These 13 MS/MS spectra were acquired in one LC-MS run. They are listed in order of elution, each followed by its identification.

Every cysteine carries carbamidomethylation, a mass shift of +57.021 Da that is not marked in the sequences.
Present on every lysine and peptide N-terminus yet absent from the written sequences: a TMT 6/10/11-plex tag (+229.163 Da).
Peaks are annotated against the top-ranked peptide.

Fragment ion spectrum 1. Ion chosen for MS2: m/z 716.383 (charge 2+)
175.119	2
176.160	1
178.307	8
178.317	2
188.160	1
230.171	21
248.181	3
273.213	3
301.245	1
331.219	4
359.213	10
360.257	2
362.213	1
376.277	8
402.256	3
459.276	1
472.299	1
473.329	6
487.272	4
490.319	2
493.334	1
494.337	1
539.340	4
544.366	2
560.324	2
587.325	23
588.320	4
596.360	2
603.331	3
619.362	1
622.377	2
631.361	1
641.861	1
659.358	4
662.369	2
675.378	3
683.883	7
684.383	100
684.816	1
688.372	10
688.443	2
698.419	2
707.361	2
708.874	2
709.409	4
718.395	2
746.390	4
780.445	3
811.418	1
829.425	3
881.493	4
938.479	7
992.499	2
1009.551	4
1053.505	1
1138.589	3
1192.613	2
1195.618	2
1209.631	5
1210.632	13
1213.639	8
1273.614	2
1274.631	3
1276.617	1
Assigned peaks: 376.277 -> y1, 539.340 -> y2, 359.213 -> b1, 487.272 -> b2, 588.320 -> b3, 659.358 -> b4, 746.390 -> b5, 622.377 -> y3-CH4SO, 709.409 -> y4-CH4SO, 780.445 -> y5-CH4SO, 881.493 -> y6-CH4SO, 1009.551 -> y7-CH4SO, 829.425 -> b6-CH4SO, 331.219 -> a1, 459.276 -> a2, 560.324 -> a3, 631.361 -> a4, 718.395 -> a5, 684.383 -> parent-CH4SO^2, 230.171 -> intact tag
First choice: EQTASM(ox)YK
Probability correct: 0.90

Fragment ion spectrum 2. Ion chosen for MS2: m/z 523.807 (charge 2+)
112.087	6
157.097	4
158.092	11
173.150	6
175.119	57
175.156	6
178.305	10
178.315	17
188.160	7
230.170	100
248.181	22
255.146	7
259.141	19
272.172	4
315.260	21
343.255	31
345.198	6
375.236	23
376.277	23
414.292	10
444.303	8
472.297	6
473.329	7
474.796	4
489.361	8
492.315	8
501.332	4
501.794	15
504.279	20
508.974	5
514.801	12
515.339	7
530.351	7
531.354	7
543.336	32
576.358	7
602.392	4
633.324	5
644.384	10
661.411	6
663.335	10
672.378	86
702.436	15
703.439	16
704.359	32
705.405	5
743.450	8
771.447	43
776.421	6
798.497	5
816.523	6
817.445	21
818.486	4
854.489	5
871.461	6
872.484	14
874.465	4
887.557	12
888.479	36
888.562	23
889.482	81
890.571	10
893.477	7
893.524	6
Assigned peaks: 175.119 -> y1, 375.236 -> y3, 504.279 -> y4, 633.324 -> y5, 704.359 -> y6, 343.255 -> b1, 414.292 -> b2, 543.336 -> b3, 672.378 -> b4, 771.447 -> b5, 158.092 -> y1-NH3, 259.141 -> y2-NH3, 854.489 -> b6-H2O, 315.260 -> a1, 515.339 -> a3, 644.384 -> a4, 743.450 -> a5, 514.801 -> parent-H2O^2, 112.087 -> immonium R-NH3, 230.170 -> intact tag
First choice: LAEEVTR
Probability correct: 0.90
Alternatives: IAEEVTR 0.05

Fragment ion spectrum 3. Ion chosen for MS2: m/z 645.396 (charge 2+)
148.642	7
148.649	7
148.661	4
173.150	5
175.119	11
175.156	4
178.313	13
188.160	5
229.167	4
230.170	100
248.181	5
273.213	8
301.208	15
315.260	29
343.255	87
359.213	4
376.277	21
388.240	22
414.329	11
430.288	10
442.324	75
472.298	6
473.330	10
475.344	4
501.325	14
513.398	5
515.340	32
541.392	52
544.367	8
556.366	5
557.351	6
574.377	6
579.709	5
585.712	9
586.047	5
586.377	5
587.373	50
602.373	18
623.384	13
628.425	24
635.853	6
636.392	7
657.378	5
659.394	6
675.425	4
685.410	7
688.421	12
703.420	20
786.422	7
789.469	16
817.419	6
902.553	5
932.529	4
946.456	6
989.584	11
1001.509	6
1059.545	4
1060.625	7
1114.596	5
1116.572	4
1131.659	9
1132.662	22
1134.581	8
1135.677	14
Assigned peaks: 376.277 -> y1, 587.373 -> y3, 688.421 -> y4, 789.469 -> y5, 902.553 -> y6, 989.584 -> y7, 301.208 -> b1, 388.240 -> b2, 501.325 -> b3, 602.373 -> b4, 703.420 -> b5, 685.410 -> b5-H2O, 273.213 -> a1, 473.330 -> a3, 574.377 -> a4, 675.425 -> a5, 636.392 -> parent-H2O^2, 230.170 -> intact tag
First choice: ASITTPNK
Probability correct: 0.99

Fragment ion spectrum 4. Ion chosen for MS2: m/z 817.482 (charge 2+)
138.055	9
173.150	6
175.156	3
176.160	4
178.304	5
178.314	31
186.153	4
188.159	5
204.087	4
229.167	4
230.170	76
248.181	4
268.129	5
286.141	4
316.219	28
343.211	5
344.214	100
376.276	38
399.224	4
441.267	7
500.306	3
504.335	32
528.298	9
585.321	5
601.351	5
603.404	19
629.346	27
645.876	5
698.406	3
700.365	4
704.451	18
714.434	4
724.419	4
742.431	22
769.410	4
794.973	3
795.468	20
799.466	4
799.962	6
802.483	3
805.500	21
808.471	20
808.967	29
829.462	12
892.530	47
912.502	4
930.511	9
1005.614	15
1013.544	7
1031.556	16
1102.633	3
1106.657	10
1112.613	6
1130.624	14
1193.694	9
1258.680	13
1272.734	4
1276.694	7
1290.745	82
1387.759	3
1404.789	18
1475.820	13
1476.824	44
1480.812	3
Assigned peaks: 376.276 -> y1, 504.335 -> y2, 603.404 -> y3, 704.451 -> y4, 805.500 -> y5, 892.530 -> y6, 1005.614 -> y7, 1106.657 -> y8, 1193.694 -> y9, 1290.745 -> y10, 645.876 -> y10^2, 344.214 -> b1, 441.267 -> b2, 528.298 -> b3, 629.346 -> b4, 742.431 -> b5, 829.462 -> b6, 930.511 -> b7, 1031.556 -> b8, 1130.624 -> b9, 1258.680 -> b10, 1272.734 -> y10-H2O, 724.419 -> b5-H2O, 912.502 -> b7-H2O, 1013.544 -> b8-H2O, 1112.613 -> b9-H2O, 316.219 -> a1, 500.306 -> a3, 601.351 -> a4, 714.434 -> a5, 1102.633 -> a9, 808.471 -> parent-H2O^2, 808.967 -> parent-NH3^2, 268.129 -> internal PST-H2O, 286.141 -> internal PST, 399.224 -> internal PSTI, 230.170 -> intact tag
First choice: NPSTISTTVQK
Probability correct: 0.99

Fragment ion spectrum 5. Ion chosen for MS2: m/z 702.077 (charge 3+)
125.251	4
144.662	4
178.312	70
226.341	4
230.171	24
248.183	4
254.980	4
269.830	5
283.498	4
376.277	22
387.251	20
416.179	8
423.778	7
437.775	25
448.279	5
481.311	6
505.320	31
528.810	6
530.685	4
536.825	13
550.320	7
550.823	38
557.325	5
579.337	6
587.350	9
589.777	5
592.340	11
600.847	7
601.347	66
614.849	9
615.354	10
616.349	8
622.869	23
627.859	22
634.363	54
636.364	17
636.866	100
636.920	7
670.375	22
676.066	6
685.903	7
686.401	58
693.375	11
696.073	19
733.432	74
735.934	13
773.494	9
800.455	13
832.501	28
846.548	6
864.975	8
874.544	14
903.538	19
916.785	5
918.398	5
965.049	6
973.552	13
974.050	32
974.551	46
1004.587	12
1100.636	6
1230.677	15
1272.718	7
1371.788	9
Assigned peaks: 376.277 -> y1, 505.320 -> y2, 634.363 -> y3, 733.432 -> y4, 832.501 -> y5, 903.538 -> y6, 1004.587 -> y7, 1230.677 -> y9, 773.494 -> b3, 387.251 -> b3^2, 874.544 -> b4, 437.775 -> b4^2, 1100.636 -> b6, 550.823 -> b6^2, 601.347 -> b7^2, 1272.718 -> b8, 636.866 -> b8^2, 1371.788 -> b9, 686.401 -> b9^2, 735.934 -> b10^2, 800.455 -> b11^2, 864.975 -> b12^2, 616.349 -> y3-H2O, 592.340 -> b7-H2O^2, 627.859 -> b8-H2O^2, 846.548 -> a4, 696.073 -> parent-H2O^3, 230.171 -> intact tag
First choice: KGETPETAVVEEK
Probability correct: 0.99

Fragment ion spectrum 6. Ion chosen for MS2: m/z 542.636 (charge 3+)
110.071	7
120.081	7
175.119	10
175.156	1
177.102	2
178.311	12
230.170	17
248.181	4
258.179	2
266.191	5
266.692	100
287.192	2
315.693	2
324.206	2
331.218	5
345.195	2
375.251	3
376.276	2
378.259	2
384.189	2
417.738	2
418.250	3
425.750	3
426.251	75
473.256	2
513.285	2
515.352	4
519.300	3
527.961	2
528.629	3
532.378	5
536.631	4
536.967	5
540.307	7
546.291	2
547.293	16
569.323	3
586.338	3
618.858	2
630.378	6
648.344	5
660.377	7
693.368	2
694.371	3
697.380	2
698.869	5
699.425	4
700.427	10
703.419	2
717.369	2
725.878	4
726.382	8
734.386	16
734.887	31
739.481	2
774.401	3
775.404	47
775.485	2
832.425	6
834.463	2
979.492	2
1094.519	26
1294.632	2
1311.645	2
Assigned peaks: 175.119 -> y1, 532.378 -> y2, 266.692 -> y2^2, 324.206 -> y3^2, 426.251 -> y5^2, 540.307 -> y7^2, 648.344 -> y9^2, 331.218 -> b1, 418.250 -> b2, 547.293 -> b3, 660.377 -> b4, 775.404 -> b5, 832.425 -> b6, 979.492 -> b7, 1094.519 -> b8, 515.352 -> y2-NH3, 258.179 -> y2-NH3^2, 630.378 -> y3-NH3, 315.693 -> y3-NH3^2, 834.463 -> y5-NH3, 417.738 -> y5-NH3^2, 519.300 -> a3, 536.631 -> parent-H2O^3, 120.081 -> immonium F, 230.170 -> intact tag, 536.967 -> parent-H2O^3 isotope
First choice: TSELDGFDKR
Probability correct: 0.99

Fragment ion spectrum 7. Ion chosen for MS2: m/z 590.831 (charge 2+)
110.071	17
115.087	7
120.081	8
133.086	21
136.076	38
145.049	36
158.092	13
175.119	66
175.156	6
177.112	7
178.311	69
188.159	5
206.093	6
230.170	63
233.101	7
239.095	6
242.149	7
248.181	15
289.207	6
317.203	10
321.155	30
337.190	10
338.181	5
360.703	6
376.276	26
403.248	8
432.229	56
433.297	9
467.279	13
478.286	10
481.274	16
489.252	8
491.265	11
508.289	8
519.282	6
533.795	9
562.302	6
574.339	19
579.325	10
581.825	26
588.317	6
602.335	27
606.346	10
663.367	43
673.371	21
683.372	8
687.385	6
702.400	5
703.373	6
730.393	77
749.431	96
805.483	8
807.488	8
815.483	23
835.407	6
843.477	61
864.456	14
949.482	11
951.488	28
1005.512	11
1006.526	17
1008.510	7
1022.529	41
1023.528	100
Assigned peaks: 175.119 -> y1, 338.181 -> y2, 508.289 -> y4, 579.325 -> y5, 749.431 -> y7, 864.456 -> y8, 317.203 -> b1, 432.229 -> b2, 489.252 -> b3, 602.335 -> b4, 673.371 -> b5, 730.393 -> b6, 843.477 -> b7, 158.092 -> y1-NH3, 321.155 -> y2-NH3, 491.265 -> y4-NH3, 562.302 -> y5-NH3, 289.207 -> a1, 574.339 -> a4, 702.400 -> a6, 815.483 -> a7, 581.825 -> parent-H2O^2, 242.149 -> internal GIA, 136.076 -> immonium Y, 230.170 -> intact tag
First choice: SDGIAGLYR
Probability correct: 0.99

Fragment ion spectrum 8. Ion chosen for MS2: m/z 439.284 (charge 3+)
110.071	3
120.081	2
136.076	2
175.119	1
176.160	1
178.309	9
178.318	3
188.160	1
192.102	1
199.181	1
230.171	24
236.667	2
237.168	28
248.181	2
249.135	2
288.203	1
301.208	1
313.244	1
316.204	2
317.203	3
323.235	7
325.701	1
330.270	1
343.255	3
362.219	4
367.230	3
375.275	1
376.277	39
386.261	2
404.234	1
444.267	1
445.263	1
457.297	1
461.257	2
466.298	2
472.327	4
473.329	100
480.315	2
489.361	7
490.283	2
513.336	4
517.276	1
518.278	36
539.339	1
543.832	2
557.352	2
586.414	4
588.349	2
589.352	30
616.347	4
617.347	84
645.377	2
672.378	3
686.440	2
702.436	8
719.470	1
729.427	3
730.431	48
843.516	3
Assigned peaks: 376.277 -> y1, 473.329 -> y2, 237.168 -> y2^2, 586.414 -> y3, 317.203 -> b1, 404.234 -> b2, 461.257 -> b3, 518.278 -> b4, 617.347 -> b5, 730.431 -> b6, 843.516 -> b7, 490.283 -> a4, 589.352 -> a5, 702.436 -> a6, 230.171 -> intact tag
First choice: SSGGVLLPK
Probability correct: 0.99

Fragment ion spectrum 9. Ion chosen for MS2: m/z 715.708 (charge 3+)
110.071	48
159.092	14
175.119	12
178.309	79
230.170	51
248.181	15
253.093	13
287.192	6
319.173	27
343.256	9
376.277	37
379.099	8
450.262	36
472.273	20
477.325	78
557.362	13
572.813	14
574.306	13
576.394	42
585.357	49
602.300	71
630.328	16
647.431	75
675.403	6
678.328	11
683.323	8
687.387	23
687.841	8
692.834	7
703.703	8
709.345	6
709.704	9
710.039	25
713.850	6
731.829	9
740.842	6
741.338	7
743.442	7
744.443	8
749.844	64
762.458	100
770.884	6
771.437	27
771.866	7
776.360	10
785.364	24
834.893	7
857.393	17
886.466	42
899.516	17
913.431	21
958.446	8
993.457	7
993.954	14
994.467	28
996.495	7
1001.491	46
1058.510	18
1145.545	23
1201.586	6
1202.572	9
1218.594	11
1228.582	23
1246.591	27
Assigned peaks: 376.277 -> y1, 477.325 -> y2, 576.394 -> y3, 647.431 -> y4, 762.458 -> y5, 899.516 -> y6, 450.262 -> y6^2, 572.813 -> y9^2, 630.328 -> y10^2, 687.841 -> y11^2, 287.192 -> b1, 472.273 -> b3, 585.357 -> b4, 771.437 -> b5, 886.466 -> b6, 1001.491 -> b7, 1058.510 -> b8, 1145.545 -> b9, 1246.591 -> b10, 749.844 -> b12^2, 785.364 -> b13^2, 834.893 -> b14^2, 744.443 -> y5-H2O, 1228.582 -> b10-H2O, 683.323 -> b11-H2O^2, 740.842 -> b12-H2O^2, 776.360 -> b13-H2O^2, 557.362 -> a4, 743.442 -> a5, 1218.594 -> a10, 709.704 -> parent-H2O^3, 253.093 -> internal HD, 110.071 -> immonium H, 159.092 -> immonium W, 230.170 -> intact tag, 741.338 -> b12-H2O^2 isotope
First choice: GANLWDDGSTHDAVTK
Probability correct: 0.99

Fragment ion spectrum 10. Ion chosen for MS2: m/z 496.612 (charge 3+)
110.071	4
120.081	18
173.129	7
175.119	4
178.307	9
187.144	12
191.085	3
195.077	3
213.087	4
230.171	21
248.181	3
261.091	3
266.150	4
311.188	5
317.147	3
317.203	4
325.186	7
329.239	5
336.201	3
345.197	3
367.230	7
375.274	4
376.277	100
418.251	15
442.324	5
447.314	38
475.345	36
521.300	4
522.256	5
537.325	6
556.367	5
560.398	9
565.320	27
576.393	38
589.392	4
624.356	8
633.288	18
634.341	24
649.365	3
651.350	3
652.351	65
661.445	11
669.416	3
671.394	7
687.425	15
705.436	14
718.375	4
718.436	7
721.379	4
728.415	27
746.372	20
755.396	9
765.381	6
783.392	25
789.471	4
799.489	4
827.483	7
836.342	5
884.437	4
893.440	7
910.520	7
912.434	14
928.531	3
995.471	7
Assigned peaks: 376.277 -> y1, 475.345 -> y2, 576.393 -> y3, 705.436 -> y4, 317.203 -> b1, 418.251 -> b2, 565.320 -> b3, 652.351 -> b4, 783.392 -> b5, 912.434 -> b6, 687.425 -> y4-H2O, 634.341 -> b4-H2O, 765.381 -> b5-H2O, 995.471 -> b7-H2O, 537.325 -> a3, 624.356 -> a4, 755.396 -> a5, 884.437 -> a6, 261.091 -> internal ME, 120.081 -> immonium F, 230.171 -> intact tag
First choice: STFSMETVK
Probability correct: 0.99

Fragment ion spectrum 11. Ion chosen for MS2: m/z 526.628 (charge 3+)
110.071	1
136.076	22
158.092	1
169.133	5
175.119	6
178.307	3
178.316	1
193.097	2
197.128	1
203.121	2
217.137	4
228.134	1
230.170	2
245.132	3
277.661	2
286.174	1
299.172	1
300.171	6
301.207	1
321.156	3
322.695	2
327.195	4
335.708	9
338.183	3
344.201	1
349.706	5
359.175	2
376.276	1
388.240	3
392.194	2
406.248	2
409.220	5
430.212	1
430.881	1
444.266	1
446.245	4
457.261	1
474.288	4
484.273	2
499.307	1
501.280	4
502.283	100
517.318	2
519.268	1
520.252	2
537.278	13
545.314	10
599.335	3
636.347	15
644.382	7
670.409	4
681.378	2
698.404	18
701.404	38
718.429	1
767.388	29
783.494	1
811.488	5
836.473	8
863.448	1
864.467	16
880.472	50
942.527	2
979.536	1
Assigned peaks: 175.119 -> y1, 338.183 -> y2, 409.220 -> y3, 537.278 -> y4, 636.347 -> y5, 767.388 -> y6, 880.472 -> y7, 979.536 -> y8, 301.207 -> b1, 388.240 -> b2, 502.283 -> b3, 599.335 -> b4, 698.404 -> b5, 811.488 -> b6, 942.527 -> b7, 158.092 -> y1-NH3, 321.156 -> y2-NH3, 392.194 -> y3-NH3, 519.268 -> y4-H2O, 520.252 -> y4-NH3, 863.448 -> y7-NH3, 484.273 -> b3-H2O, 681.378 -> b5-NH3, 474.288 -> a3, 670.409 -> a5, 783.494 -> a6, 169.133 -> internal PV-CO, 197.128 -> internal PV, 217.137 -> internal IM-CO, 228.134 -> internal VQ, 245.132 -> internal IM, 299.172 -> internal VQA, 344.201 -> internal VIM, 359.175 -> internal MVQ, 430.212 -> internal MVQA, 136.076 -> immonium Y, 230.170 -> intact tag
First choice: ASNPVIMVQAYR
Probability correct: 0.99

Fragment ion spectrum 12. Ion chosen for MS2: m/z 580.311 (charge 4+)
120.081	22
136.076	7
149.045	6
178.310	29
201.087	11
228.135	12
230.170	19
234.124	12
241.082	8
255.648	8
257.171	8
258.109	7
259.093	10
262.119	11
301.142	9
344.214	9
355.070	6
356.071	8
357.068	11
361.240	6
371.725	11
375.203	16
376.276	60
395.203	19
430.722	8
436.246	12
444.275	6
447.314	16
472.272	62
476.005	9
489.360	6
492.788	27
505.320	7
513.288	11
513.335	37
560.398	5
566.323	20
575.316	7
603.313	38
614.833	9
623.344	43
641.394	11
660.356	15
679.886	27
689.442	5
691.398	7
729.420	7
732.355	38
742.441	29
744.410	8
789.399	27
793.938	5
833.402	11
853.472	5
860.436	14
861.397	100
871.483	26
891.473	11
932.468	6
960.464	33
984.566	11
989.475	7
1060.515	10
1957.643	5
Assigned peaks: 376.276 -> y1, 513.335 -> y2, 257.171 -> y2^2, 641.394 -> y3, 742.441 -> y4, 371.725 -> y4^2, 871.483 -> y5, 436.246 -> y5^2, 984.566 -> y6, 492.788 -> y6^2, 566.323 -> y7^2, 623.344 -> y8^2, 679.886 -> y9^2, 729.420 -> y10^2, 793.938 -> y11^2, 344.214 -> b1, 472.272 -> b2, 603.313 -> b3, 732.355 -> b4, 861.397 -> b5, 960.464 -> b6, 853.472 -> y5-H2O, 614.833 -> y8-NH3^2, 444.275 -> a2, 575.316 -> a3, 833.402 -> a5, 932.468 -> a6, 228.135 -> internal IN, 234.124 -> internal NF-CO, 241.082 -> internal EE-H2O, 259.093 -> internal EE, 262.119 -> internal NF, 375.203 -> internal INF, 120.081 -> immonium F, 230.170 -> intact tag
First choice: NQMEEVINFLETQHK
Probability correct: 0.99

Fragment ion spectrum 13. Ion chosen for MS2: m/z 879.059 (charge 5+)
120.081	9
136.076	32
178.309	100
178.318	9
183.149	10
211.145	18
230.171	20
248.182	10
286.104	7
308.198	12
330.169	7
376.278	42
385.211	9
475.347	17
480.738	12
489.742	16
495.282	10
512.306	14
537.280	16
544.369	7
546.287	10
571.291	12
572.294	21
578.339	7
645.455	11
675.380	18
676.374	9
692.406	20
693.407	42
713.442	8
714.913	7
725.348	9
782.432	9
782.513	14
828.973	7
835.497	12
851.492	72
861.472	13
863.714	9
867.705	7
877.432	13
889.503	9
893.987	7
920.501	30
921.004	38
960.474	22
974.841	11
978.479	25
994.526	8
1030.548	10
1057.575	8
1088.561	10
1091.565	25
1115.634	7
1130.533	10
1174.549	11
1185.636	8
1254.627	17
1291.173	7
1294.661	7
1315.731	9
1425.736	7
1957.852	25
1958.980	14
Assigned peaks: 376.278 -> y1, 475.347 -> y2, 645.455 -> y4, 782.513 -> y5, 1315.731 -> y10, 714.913 -> y11^2, 920.501 -> y15^2, 512.306 -> b3, 877.432 -> b6, 978.479 -> b7, 1091.565 -> b8, 1254.627 -> b9, 1958.980 -> b35^2, 495.282 -> b3-NH3, 960.474 -> b7-H2O, 330.169 -> internal DTL, 385.211 -> internal ALEA, 120.081 -> immonium F, 136.076 -> immonium Y, 230.171 -> intact tag, 921.004 -> y15^2 isotope
First choice: NPAYSDTLYVAPLIGPDTVSTM(ox)PDQALEAFADHGIVK
Probability correct: 0.90

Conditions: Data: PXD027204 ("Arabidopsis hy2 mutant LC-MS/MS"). The sample originates from Arabidopsis thaliana. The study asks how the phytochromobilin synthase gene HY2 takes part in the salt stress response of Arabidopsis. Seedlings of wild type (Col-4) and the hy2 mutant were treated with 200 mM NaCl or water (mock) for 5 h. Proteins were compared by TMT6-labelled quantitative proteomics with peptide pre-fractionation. Recorded for this sample: strain: Col-4; material: seedlings; genotype: wild type; medium: half-strength Murashige and Skoog, 1% sucrose, agar; fraction: 5. Proteolysis was carried out with trypsin. Mass spectrometer Orbitrap Fusion Lumos, fragmentation HCD.